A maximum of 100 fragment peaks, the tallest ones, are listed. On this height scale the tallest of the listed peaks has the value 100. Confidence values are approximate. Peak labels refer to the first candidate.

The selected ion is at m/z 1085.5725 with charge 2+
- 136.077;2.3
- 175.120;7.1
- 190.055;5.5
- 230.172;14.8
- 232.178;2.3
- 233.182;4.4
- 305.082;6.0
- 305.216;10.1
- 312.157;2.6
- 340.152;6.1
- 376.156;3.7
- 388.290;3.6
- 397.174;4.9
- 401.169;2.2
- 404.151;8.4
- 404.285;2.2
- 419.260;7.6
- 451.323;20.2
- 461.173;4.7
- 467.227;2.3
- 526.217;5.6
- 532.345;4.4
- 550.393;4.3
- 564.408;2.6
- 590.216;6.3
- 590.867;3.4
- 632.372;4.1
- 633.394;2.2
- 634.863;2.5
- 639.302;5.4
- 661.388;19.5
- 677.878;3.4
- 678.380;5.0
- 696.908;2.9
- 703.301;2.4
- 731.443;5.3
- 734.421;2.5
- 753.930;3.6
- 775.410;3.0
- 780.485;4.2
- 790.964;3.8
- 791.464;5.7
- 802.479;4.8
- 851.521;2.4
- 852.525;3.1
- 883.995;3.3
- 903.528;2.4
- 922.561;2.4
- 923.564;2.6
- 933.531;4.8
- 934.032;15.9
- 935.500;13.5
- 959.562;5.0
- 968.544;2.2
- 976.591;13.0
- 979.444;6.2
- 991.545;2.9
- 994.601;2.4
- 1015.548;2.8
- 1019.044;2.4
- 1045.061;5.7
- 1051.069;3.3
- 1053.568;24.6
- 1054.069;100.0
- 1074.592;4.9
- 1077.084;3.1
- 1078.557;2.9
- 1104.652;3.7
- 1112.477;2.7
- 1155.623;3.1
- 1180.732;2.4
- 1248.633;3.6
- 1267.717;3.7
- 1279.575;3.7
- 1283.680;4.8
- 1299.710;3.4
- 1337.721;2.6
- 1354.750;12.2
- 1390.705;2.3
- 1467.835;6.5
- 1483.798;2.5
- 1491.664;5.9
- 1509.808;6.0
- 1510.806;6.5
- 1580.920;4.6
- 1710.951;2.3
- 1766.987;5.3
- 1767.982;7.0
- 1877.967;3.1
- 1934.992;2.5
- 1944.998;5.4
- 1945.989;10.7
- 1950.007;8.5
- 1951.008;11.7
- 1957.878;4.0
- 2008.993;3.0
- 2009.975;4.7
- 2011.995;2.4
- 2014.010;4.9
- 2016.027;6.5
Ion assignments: y1 451.323; y6 976.591; y7 1104.652; y8 1267.717; y9 1354.750; y9^2+ 677.878; y10 1467.835; y10^2+ 734.421; y11 1580.920; y11^2+ 790.964; y13 1766.987; y13^2+ 883.995; y14^2+ 933.531; b1 190.055; b2 305.082; b3 404.151; b4 461.173; b5 590.216; b6 703.301; y6-NH3 959.562; y9-NH3 1337.721; b3-CH4SO 340.152; b4-CH4SO 397.174; b5-CH4SO 526.217; b6-CH4SO 639.302; a3 376.156; p-CH4SO^2+ 1053.568; DVGE internal 401.169; Imm-Y 136.077; tag ion 305.216; y9^2+ 13C 678.380; y11^2+ 13C 791.464; y13 13C 1767.982
Peptide: [Acetyl]-M[Oxidation]DVGELLSYQPNRGTK[TMTpro]
Match probability: 99%
PTMs: acetylation on the N-terminus, oxidation on M1 and a TMTpro tag on K16
Taxon: Mus musculus
Stretches of unproven order: P11-T15

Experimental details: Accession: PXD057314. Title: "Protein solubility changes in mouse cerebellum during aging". This sample is of Mus musculus origin. The sample: run type: fraction series; material: cerebellum; fraction: 64. The proteins were cleaved with trypsin. Peptides were fragmented with HCD and the spectra were recorded on Orbitrap Exploris 480.